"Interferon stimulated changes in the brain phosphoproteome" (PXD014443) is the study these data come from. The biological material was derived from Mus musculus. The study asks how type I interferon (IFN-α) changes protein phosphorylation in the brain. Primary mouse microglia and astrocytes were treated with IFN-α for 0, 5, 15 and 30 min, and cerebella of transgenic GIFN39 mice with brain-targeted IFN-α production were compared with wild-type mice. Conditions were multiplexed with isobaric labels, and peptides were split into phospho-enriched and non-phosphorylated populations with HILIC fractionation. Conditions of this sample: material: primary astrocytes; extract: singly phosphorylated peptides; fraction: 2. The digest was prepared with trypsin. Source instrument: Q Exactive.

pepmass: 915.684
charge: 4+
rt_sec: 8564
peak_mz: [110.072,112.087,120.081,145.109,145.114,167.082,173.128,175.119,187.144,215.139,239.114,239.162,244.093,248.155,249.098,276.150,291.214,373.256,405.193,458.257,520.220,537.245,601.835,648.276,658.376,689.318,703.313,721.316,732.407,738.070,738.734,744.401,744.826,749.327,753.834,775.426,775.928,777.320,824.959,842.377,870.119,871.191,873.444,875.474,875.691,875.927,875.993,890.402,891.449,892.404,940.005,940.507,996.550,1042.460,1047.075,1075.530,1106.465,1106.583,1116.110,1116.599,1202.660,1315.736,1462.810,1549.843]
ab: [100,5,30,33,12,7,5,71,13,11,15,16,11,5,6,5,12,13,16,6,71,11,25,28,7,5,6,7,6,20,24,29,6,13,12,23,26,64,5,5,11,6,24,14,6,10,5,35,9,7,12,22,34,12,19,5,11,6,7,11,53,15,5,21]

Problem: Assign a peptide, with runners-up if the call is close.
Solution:
  [+144.1021]-MEDQELM[+15.9949]S[+79.9663]PEHTLETVSFLGK[+144.1021]ENQEVVR, 98%

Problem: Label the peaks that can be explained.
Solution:
mz,ion
110.072,Imm-H
112.087,Imm-R-NH3
120.081,Imm-F
145.109,whole tag
175.119,y1
187.144,int. TL-CO
215.139,int. TL
239.114,int. HT
244.093,int. DQ
248.155,a1
276.150,b1
373.256,y3
405.193,b2
520.220,b3
601.835,y9++
648.276,b4
658.376,y10++
744.401,y6
749.327,a5
775.426,y12++
775.928,y12++ iso1
777.320,b5
824.959,y13++
842.377,b13-H3PO4++
873.444,y7
890.402,b6
940.005,y15++
940.507,y15++ iso1
996.550,y16++
1047.075,y17++
1106.465,b8-H3PO4
1202.660,y9
1315.736,y10
1462.810,y11
1549.843,y12